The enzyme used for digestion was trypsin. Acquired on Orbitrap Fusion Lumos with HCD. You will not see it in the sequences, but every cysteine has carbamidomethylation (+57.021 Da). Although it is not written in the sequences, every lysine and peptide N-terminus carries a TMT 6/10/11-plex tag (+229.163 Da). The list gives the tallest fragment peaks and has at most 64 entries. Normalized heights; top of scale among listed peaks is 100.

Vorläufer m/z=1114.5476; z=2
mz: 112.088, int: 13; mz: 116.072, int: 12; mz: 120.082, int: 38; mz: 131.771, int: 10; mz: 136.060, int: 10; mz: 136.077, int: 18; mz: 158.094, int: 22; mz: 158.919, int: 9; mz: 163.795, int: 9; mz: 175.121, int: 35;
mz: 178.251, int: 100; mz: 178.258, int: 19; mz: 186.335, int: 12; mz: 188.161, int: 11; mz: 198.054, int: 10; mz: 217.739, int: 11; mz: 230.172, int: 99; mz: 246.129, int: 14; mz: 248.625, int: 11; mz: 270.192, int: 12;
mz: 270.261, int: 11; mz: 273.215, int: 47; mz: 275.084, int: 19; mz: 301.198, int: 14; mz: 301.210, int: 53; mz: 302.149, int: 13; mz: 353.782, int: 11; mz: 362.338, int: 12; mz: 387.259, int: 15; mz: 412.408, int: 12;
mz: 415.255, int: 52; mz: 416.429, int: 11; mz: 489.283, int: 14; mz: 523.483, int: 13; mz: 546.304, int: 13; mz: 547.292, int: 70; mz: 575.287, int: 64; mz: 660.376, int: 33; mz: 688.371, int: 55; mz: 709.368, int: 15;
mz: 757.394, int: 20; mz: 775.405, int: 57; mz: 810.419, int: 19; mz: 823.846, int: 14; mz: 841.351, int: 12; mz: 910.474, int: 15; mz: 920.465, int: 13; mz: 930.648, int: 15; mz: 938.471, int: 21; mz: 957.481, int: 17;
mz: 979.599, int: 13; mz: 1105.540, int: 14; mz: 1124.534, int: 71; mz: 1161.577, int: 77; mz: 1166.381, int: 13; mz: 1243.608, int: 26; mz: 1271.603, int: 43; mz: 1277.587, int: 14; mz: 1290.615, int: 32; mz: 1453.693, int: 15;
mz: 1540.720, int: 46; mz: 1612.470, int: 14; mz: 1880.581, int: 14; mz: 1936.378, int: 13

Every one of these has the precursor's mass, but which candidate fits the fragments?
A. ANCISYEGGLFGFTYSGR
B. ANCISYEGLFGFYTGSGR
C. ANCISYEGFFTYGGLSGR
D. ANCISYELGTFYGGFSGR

Candidate C: ANCISYEGFFTYGGLSGR.

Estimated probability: 0.99
Ions assigned:
| m/z | ion |
|---|---|
| 175.121 | y1 |
| 489.283 | y5 |
| 546.304 | y6 |
| 709.368 | y7 |
| 810.419 | y8 |
| 957.481 | y9 |
| 1161.577 | y11 |
| 1290.615 | y12 |
| 1453.693 | y13 |
| 1540.720 | y14 |
| 301.210 | b1 |
| 415.255 | b2 |
| 575.287 | b3 |
| 688.371 | b4 |
| 775.405 | b5 |
| 938.471 | b6 |
| 1124.534 | b8 |
| 1271.603 | b9 |
| 158.094 | y1-17 |
| 302.149 | y3-17 |
| 757.394 | b5-18 |
| 920.465 | b6-18 |
| 273.215 | a1 |
| 387.259 | a2 |
| 547.292 | a3 |
| 660.376 | a4 |
| 910.474 | a6 |
| 1243.608 | a9 |
| 1105.540 | precursor-18^2 |
| 275.084 | internal-NC |
| 112.088 | Imm-R-17 |
| 120.082 | Imm-F |
| 136.077 | Imm-Y |
| 230.172 | intact tag |